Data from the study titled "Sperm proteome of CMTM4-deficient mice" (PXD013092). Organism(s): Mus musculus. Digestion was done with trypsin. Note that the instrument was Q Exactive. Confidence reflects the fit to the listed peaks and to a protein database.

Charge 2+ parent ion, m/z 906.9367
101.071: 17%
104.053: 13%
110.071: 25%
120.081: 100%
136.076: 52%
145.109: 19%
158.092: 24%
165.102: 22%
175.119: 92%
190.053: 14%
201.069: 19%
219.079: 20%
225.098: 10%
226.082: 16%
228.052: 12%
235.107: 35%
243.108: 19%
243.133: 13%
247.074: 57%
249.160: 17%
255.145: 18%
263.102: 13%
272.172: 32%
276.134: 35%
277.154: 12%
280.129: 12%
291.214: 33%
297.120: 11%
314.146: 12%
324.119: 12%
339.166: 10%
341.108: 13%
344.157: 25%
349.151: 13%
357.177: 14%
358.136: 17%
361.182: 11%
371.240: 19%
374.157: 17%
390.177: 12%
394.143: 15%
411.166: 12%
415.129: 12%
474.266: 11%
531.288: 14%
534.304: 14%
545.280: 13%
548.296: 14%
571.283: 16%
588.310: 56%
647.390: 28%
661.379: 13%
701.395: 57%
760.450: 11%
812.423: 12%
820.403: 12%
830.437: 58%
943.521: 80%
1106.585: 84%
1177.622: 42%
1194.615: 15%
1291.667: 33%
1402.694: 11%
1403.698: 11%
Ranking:
1. MDFQNAYIELGGLGER (0.99)
Modifications: none
Theoretical neutral mass: 1811.8512 Da
Precursor mass error: +4.2 ppm
Explained intensity: 71%
Bonds covered: 13 of 15
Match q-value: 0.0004
Taxon: Mus musculus
Measured neutral mass: 1811.859 Da
Stretches of unproven order: M1-D2, G14-E15
Ions assigned: y(1) at 175.12, y(3) at 361.18, y(4) at 474.27, y(5) at 531.29, y(6) at 588.31, y(7) at 701.40, y(8) at 830.44, y(9) at 943.52, y(10) at 1106.59, y(11) at 1177.62, y(12) at 1291.67, b(2) at 247.07, b(3) at 394.14, y(1)-NH3 at 158.09, y(3)-NH3 at 344.16, y(6)-NH3 at 571.28, y(8)-H2O at 812.42, y(10)-NH3 2+ at 545.28, y(13)-NH3 at 1402.69, a(2) at 219.08, int. AY at 235.11, int. QN at 243.11, int. IE at 243.13, int. YI-CO at 249.16, int. DF at 263.10, int. FQ at 276.13, int. YI at 277.15, int. QNA at 314.15, int. NAY at 349.15, int. ELGG at 357.18, int. FQN at 390.18, Q immonium at 101.07, M immonium at 104.05, F immonium at 120.08, Y immonium at 136.08, y(13)-NH3 13C at 1403.70